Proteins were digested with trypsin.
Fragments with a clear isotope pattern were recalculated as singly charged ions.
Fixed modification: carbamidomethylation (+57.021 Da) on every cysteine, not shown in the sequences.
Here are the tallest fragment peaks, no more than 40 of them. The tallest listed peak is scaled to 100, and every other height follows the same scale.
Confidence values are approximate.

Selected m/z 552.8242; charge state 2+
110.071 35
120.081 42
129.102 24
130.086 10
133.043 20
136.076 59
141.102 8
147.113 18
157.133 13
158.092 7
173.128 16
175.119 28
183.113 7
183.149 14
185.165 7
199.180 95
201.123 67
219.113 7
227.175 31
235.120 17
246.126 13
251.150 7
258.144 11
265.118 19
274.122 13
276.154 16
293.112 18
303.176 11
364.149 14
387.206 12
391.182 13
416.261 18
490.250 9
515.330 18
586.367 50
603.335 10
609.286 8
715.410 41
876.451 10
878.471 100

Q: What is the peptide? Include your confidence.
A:
- LIYEAVLAGR - very high, 99%

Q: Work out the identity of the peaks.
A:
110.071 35 none
120.081 42 none
129.102 24 none
130.086 10 none
133.043 20 none
136.076 59 imm. Y
141.102 8 none
147.113 18 none
157.133 13 none
158.092 7 y1-NH3
173.128 16 none
175.119 28 y1
183.113 7 none
183.149 14 none
185.165 7 none
199.180 95 a2
201.123 67 none
219.113 7 none
227.175 31 b2
235.120 17 none
246.126 13 none
251.150 7 none
258.144 11 none
265.118 19 int YE-CO
274.122 13 none
276.154 16 none
293.112 18 int YE
303.176 11 y3
364.149 14 int YEA
387.206 12 none
391.182 13 none
416.261 18 y4
490.250 9 none
515.330 18 y5
586.367 50 y6
603.335 10 none
609.286 8 none
715.410 41 y7
876.451 10 none
878.471 100 y8

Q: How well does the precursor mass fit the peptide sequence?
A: The computed m/z is 552.8242; the error is therefore 0.0 ppm.

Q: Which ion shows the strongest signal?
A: At m/z 878.471: y8, corresponding to the last 8 residues (YEAVLAGR), charge 1+.